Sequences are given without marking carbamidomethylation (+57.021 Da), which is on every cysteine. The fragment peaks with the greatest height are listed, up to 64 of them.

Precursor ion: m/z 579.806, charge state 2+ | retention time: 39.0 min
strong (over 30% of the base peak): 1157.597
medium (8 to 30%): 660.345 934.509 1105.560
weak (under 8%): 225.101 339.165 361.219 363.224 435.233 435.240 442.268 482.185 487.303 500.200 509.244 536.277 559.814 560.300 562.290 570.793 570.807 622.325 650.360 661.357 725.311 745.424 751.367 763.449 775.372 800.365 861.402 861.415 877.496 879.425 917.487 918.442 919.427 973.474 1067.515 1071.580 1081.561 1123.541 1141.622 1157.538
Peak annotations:
- 487.303: y4+
- 650.360: y5+
- 763.449: y6+
- 877.496: y7+
- 934.509: y8+
- 1071.580: y9+
- 225.101: b2+
- 509.244: b5+
- 800.365: b7+
- 917.487: y8-NH3+
- 570.793: precursor-H2O++
Interpretation: SHGNLYQAIR (0.99)
Elemental formula: C50H79N17O15; Theoretical neutral mass: 1157.5942 Da; Matched intensity: 22%; Bonds covered: 7 of 9; Neutral mass: 1157.597 Da; Order not shown by the fragments: A8-R10

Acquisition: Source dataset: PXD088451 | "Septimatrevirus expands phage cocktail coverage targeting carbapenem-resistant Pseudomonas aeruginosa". Digest: trypsin. Instrument of acquisition: timsTOF HT.